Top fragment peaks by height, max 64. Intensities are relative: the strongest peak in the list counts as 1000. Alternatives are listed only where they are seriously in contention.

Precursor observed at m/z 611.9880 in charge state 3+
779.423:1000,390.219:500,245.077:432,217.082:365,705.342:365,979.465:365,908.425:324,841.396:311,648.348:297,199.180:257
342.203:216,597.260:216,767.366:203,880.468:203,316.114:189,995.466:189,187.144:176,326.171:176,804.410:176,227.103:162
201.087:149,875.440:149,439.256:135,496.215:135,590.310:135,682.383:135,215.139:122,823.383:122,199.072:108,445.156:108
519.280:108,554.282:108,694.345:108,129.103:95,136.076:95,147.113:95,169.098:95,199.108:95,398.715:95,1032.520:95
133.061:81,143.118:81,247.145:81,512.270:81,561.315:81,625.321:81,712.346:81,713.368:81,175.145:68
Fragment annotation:
y1 +K: 147.113
y4 +TTY: 512.270
y6 +AV: 682.383
y7 +P: 779.423
y7(2+): 390.219
b2 +PE: 227.103
b3 +V: 326.171
b4 +I: 439.256
b5 +D: 554.282
b6 +A: 625.321
b7 +S: 712.346
b8 +E: 841.396
y1-H2O: 129.103
b7-H2O: 694.345
b8-H2O: 823.383
a2: 199.108
int(EVI): 342.203
Y immonium: 136.076
Match: PEVIDASELTPAVTTYK
Assignment confidence: 99%
Modifications: none
Molecular formula: C82H132N18O29
Theoretical neutral mass: 1832.9408 Da
Matched intensity: 39%
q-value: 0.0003
Protein's organism: Streptococcus sp.
Precursor neutral mass: 1832.942 Da
Residues the ladder does not order: P1-E2, L9-T10, A12-V13, T14-Y16

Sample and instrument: Sample origin: Mus musculus. Peptides were generated by digestion with trypsin. Instrument used: Q Exactive.